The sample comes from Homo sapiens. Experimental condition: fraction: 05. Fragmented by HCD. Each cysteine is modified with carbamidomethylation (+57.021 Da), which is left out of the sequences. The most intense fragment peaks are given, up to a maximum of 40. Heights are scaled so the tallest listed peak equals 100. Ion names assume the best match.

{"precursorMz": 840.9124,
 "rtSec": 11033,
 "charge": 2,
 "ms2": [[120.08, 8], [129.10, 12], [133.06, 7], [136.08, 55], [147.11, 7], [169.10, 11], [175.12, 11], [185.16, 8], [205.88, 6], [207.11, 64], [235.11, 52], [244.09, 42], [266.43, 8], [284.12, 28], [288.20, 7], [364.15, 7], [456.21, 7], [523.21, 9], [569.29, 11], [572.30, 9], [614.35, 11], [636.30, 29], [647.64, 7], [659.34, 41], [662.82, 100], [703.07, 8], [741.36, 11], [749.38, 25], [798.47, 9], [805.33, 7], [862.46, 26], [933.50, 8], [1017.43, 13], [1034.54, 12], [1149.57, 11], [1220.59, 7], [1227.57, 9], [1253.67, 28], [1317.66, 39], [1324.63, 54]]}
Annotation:
  147.11 y1 +K
  523.21 y4 +DNM(ox)
  636.30 y5 +L
  749.38 y6 +L
  862.46 y7 +L
  933.50 y8 +A
  1034.54 y9 +T
  1149.57 y10 +D
  1317.66 y12 +PA
  659.34 y12++
  235.11 b2 +AY
  364.15 b3 +E
  129.10 y1-H2O
  572.30 y5-CH4SO
  1253.67 y12-CH4SO
  207.11 a2
  169.10 int. PA
  284.12 int. PAD
  569.29 int. PADTAL
  136.08 immonium Y
Best hit: AYEPADTALLLDNM(ox)K
Confidence: 0.99
Modified residues: oxidation on M14
Molecular formula: C73H117N17O26S
Share of listed intensity explained: 59%
Backbone bonds with an ion: 10 of 14
Neutral mass: 1679.810 Da